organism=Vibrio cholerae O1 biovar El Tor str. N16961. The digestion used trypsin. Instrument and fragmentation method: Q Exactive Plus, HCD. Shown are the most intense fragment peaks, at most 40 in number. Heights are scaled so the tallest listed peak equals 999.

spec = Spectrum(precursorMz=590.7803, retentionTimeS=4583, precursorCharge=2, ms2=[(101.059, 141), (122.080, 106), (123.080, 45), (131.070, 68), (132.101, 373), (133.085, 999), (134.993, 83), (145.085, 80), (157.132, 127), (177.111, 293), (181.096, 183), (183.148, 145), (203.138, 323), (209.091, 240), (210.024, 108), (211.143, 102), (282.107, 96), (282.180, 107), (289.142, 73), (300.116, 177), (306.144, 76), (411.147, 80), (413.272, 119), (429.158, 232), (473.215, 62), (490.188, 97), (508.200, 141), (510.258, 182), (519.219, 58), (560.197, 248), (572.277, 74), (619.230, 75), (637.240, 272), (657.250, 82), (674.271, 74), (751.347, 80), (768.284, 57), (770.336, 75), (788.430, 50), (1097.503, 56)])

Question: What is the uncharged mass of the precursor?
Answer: M = (m/z − 1.00728) × 2 = 1179.546 Da.

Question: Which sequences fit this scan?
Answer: {"(-17.03)-QPPSDEMPIAI": "99%"}

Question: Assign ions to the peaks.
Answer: y1 at 132.101, a2 at 181.096, y2 at 203.138, b2 at 209.091, internal PSD-H2O at 282.107, internal PIA at 282.180, internal PSD at 300.116, b3 at 306.144, y4 at 413.272, internal PSDE at 429.158, b5-H2O at 490.188, b5 at 508.200, internal PSDEM at 560.197, b6-H2O at 619.230, b6 at 637.240, internal PPSDEM at 657.250, b7 at 768.284

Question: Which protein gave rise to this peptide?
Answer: Multidrug resistance protein D (VC_A0214, Q9KMV4), residues 404 to 414.